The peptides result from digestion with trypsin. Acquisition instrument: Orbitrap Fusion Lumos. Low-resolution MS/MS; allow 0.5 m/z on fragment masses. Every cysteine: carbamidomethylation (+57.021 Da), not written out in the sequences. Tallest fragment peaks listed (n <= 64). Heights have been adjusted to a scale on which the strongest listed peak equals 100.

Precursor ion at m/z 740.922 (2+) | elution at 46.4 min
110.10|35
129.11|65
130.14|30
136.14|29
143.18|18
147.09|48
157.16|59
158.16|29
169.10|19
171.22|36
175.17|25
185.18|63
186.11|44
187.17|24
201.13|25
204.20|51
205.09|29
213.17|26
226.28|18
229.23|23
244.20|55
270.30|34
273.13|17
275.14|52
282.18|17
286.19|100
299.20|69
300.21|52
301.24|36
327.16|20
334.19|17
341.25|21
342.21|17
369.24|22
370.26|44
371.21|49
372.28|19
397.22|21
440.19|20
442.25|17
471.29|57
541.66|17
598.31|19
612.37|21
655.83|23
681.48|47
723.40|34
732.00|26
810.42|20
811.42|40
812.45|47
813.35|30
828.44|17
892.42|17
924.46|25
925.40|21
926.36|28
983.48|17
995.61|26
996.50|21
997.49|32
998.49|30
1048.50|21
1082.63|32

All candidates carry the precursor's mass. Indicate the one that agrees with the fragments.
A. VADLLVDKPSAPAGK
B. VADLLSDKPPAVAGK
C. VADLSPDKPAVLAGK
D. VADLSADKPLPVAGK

The answer is VADLSADKPLPVAGK, option D. Matching the b and y ions to the spectrum gives 10 for A, 10 for B, 10 for C and 14 for D.

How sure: 99%
Annotation:
y1-H2O: 129.11
a2: 143.18
y1: 147.09
b2: 171.22
y2: 204.20
y3: 275.14
b3: 286.19
y7 2+: 341.25
a4: 371.21
y5: 471.29
y12 2+: 598.31
y13 2+: 655.83
y7: 681.48
precursor-H2O 2+: 732.00
y9: 924.46
y10: 995.61
y11: 1082.63